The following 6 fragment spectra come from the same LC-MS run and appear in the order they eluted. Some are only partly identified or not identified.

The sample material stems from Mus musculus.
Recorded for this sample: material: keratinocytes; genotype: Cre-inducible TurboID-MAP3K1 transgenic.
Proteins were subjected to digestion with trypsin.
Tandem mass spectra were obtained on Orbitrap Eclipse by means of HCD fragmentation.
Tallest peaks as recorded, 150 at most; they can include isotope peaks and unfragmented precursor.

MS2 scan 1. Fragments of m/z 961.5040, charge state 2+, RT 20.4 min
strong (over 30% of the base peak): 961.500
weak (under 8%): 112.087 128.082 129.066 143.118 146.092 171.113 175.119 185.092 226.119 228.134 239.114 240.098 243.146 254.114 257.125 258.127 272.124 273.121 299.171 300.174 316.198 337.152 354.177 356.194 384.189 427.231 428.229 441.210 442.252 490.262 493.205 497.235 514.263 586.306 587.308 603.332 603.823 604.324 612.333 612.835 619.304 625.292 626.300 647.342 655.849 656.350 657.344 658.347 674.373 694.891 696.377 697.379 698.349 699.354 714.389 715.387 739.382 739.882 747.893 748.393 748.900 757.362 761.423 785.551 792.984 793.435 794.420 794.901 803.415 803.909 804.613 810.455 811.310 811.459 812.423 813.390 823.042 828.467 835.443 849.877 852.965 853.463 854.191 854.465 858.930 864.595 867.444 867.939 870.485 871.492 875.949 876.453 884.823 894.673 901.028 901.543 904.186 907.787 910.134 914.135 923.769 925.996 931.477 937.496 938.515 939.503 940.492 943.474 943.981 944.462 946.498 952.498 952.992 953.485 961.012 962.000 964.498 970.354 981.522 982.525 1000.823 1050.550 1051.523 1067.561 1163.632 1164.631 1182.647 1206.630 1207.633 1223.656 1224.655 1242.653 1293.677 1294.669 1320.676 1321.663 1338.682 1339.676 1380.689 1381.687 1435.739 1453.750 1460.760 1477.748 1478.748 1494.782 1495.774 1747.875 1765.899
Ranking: {"AVQQPSSPQQPVAGSQRR selected as M+1": 0.90}
PTMs: none | Theoretical neutral mass: 1919.9926 Da | Explained intensity: 32% | Bond coverage: 9 of 17 | Order taken from the database: A1-V2, P5-S6, P8-Q10, P11-V12, G14-R17
What each peak is:
- 112.087: imm(R-NH3)
- 143.118: a2
- 171.113: b2
- 175.119: y1
- 228.134: internal-VAG
- 254.114: internal-PSS-H2O
- 272.124: internal-PSS
- 273.121: internal-GSQ
- 299.171: b3
- 300.174: b3 iso1
- 354.177: internal-QQP
- 356.194: internal-VQQ
- 427.231: b4
- 441.210: internal-QQPS
- 442.252: y3-NH3
- 497.235: internal-PSSPQ
- 586.306: y5-NH3
- 587.308: y5-NH3 iso1
- 603.332: y5
- 603.823: y11-NH3²⁺
- 604.324: y11-NH3²⁺ iso1
- 612.333: y11²⁺
- 612.835: y11²⁺ iso1
- 625.292: internal-PSSPQQ
- 626.300: internal-PSSPQQ iso1
- 647.342: y12-NH3²⁺
- 655.849: y12²⁺
- 656.350: y12²⁺ iso1
- 657.344: y6-NH3
- 658.347: y6-NH3 iso1
- 674.373: y6
- 698.349: b7
- 699.354: b7 iso1
- 739.382: y14-NH3²⁺
- 739.882: y14-NH3²⁺ iso1
- 747.893: y14²⁺
- 748.393: y14²⁺ iso1
- 748.900: y14²⁺ iso2
- 803.415: y15-NH3²⁺
- 803.909: y15-NH3²⁺ iso1
- 853.463: y8-NH3
- 854.465: y8-NH3 iso1
- 867.444: y16-NH3²⁺
- 867.939: y16-NH3²⁺ iso1
- 870.485: y8
- 871.492: y8 iso1
- 875.949: y16²⁺
- 876.453: y16²⁺ iso1
- 952.498: precursor-NH3²⁺
- 952.992: precursor-NH3²⁺ iso1
- 953.485: precursor-NH3²⁺ iso2
- 981.522: y9-NH3
- 982.525: y9-NH3 iso1
- 1051.523: b10
- 1206.630: y11-NH3
- 1207.633: y11-NH3 iso1
- 1223.656: y11
- 1224.655: y11 iso1
- 1293.677: y12-NH3
- 1380.689: y13-NH3
- 1381.687: y13-NH3 iso1
- 1477.748: y14-NH3
- 1478.748: y14-NH3 iso1
- 1494.782: y14
- 1495.774: y14 iso1

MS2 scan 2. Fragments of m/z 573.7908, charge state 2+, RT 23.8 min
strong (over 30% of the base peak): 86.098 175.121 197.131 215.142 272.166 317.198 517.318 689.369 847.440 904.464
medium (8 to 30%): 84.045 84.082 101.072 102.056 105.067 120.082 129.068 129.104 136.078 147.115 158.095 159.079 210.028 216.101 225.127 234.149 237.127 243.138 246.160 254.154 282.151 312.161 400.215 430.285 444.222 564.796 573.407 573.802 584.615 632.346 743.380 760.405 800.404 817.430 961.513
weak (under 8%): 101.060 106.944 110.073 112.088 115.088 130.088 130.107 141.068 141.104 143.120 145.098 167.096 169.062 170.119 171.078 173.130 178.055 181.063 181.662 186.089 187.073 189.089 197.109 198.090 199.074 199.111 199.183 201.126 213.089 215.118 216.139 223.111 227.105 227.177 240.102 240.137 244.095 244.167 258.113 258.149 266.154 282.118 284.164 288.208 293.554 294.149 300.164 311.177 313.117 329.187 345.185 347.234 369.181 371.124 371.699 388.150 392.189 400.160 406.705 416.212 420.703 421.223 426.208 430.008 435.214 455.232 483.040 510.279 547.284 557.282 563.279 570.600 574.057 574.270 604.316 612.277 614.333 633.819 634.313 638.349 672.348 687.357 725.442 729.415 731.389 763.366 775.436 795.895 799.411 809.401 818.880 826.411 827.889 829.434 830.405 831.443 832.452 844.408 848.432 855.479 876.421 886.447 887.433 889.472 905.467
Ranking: {"EISQD(+57.02)SLAAR": 0.75}
What each peak is:
- 84.045: imm(E-H2O)
- 86.098: imm(L/I)
- 101.072: imm(Q)
- 102.056: a1
- 112.088: imm(R-NH3)
- 158.095: y1-NH3
- 173.130: internal-IS-CO
- 175.121: y1
- 198.090: internal-SQ-H2O
- 201.126: internal-IS
- 215.142: a2
- 216.101: internal-SQ
- 225.127: b2-H2O
- 243.138: b2
- 246.160: y2
- 254.154: internal-SLA-H2O
- 272.166: internal-SLA
- 311.177: internal-ISQ-H2O
- 312.161: b3-H2O
- 317.198: y3
- 329.187: internal-ISQ
- 345.185: y6²⁺
- 388.150: internal-SQD(+57.02)
- 400.215: y7-H2O²⁺
- 430.285: y4
- 444.222: y8-NH3²⁺
- 517.318: y5
- 564.796: precursor-H2O²⁺
- 573.802: precursor²⁺
- 612.277: b5-H2O
- 672.348: y6-NH3
- 689.369: y6
- 799.411: y7-H2O
- 800.404: y7-NH3
- 817.430: y7
- 830.405: b7
- 886.447: y8-H2O
- 887.433: y8-NH3
- 904.464: y8
- 905.467: y8 iso1

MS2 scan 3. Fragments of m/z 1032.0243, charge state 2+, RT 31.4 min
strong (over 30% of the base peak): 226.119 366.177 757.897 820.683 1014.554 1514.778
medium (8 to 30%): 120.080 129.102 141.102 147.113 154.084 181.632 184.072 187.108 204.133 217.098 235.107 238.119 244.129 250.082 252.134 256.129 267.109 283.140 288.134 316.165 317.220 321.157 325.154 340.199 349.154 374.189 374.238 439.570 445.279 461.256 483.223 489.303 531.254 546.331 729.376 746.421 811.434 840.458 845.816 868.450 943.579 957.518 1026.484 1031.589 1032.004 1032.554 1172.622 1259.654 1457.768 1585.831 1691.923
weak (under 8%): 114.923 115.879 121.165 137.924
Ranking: unassigned

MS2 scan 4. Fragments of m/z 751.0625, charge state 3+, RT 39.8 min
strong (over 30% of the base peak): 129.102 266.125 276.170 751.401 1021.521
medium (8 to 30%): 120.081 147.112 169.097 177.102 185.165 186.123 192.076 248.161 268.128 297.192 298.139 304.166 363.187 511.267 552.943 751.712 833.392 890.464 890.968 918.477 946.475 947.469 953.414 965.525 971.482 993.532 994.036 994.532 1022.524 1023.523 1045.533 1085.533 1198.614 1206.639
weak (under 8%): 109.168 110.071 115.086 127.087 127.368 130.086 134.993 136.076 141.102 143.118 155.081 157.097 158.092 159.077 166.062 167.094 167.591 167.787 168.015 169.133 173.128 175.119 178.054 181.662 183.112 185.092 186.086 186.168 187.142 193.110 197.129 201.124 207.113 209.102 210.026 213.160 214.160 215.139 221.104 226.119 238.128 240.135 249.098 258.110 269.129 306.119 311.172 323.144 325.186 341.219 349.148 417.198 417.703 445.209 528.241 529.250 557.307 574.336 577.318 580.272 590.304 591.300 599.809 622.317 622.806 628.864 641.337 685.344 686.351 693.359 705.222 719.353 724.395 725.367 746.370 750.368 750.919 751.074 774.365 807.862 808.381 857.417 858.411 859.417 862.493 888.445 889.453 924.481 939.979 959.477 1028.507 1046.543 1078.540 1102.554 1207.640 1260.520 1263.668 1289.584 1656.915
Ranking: {"AH(+57.02)GPGLEGGLVGKPAEFTIDTK": 0.55, "(+57.02)-AHGPGLEGGLVGKPAEFTIDTK": 0.15}
These differ only in where the modification sits.
What each peak is for the first candidate:
- 110.071: imm(H)
- 120.081: imm(F)
- 129.102: y1-H2O
- 130.086: y1-NH3
- 147.112: y1
- 238.128: a2
- 248.161: y2
- 266.125: b2
- 297.192: internal-KPA
- 298.139: internal-PAE
- 323.144: b3
- 325.186: internal-GPGL
- 363.187: y3
- 417.198: b9²⁺
- 417.703: b9²⁺ iso1
- 445.209: internal-PAEF
- 511.267: y9²⁺
- 577.318: y5
- 590.304: b6
- 719.353: b7
- 724.395: y6
- 833.392: b9
- 888.445: b18²⁺
- 918.477: a10
- 924.481: y8
- 946.475: b10
- 993.532: y20²⁺
- 994.036: y20²⁺ iso1
- 994.532: y20²⁺ iso2
- 1021.521: y9
- 1022.524: y9 iso1
- 1023.523: y9 iso2
- 1045.533: b11
- 1046.543: b11 iso1
- 1102.554: b12
- 1206.639: y11
- 1207.640: y11 iso1

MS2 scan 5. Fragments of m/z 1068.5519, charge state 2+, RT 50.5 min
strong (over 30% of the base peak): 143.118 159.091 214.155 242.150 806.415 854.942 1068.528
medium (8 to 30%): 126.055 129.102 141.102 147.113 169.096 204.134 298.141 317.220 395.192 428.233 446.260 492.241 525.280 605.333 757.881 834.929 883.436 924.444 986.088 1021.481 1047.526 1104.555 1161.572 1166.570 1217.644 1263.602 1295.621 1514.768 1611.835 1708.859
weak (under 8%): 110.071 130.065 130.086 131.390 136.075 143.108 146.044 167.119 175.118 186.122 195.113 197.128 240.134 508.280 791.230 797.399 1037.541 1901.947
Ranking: {"(+57.02)-IAWPPPAELGGSGSALEEGIK": 0.65}
What each peak is:
- 129.102: y1-H2O
- 130.086: y1-NH3
- 141.102: internal-PA-CO
- 143.118: a1
- 147.113: y1
- 159.091: imm(W)
- 167.119: internal-PP-CO
- 169.096: internal-PA
- 195.113: internal-PP
- 214.155: a2
- 242.150: b2
- 298.141: internal-PAE
- 317.220: y3
- 395.192: internal-PPAE
- 428.233: b3
- 446.260: y4
- 508.280: internal-PPAEL
- 525.280: b4
- 605.333: internal-PPPAEL
- 757.881: y16²⁺
- 797.399: y17-H2O²⁺
- 806.415: y17²⁺
- 854.942: y18²⁺
- 1047.526: y11
- 1104.555: y12
- 1217.644: y13
- 1514.768: y16
- 1611.835: y17
- 1708.859: y18

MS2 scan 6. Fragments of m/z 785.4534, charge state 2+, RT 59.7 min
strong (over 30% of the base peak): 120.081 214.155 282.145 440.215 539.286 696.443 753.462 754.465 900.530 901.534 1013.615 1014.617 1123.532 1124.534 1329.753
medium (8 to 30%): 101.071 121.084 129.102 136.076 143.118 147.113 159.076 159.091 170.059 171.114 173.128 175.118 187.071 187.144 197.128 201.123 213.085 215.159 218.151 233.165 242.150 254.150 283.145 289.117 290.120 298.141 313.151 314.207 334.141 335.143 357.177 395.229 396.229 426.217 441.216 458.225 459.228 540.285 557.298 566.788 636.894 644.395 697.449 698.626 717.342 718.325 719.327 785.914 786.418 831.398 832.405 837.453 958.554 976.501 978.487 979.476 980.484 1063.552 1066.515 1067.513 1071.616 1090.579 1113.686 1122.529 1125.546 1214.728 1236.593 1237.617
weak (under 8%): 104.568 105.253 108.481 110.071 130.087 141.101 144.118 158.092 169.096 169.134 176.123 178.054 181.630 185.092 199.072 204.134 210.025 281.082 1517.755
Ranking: {"(+57.02)-ALDTVLFGPPLLTR": 0.70}
What each peak is:
- 101.071: a1
- 120.081: imm(F)
- 121.084: imm(F) iso1
- 158.092: y1-NH3
- 175.118: y1
- 176.123: y1 iso1
- 214.155: a2
- 215.159: a2 iso1
- 242.150: b2
- 314.207: internal-TVL
- 357.177: b3
- 440.215: b4-H2O
- 441.216: b4-H2O iso1
- 458.225: b4
- 459.228: b4 iso1
- 539.286: b5-H2O
- 540.285: b5-H2O iso1
- 557.298: b5
- 696.443: y6
- 697.449: y6 iso1
- 753.462: y7
- 754.465: y7 iso1
- 900.530: y8
- 1013.615: y9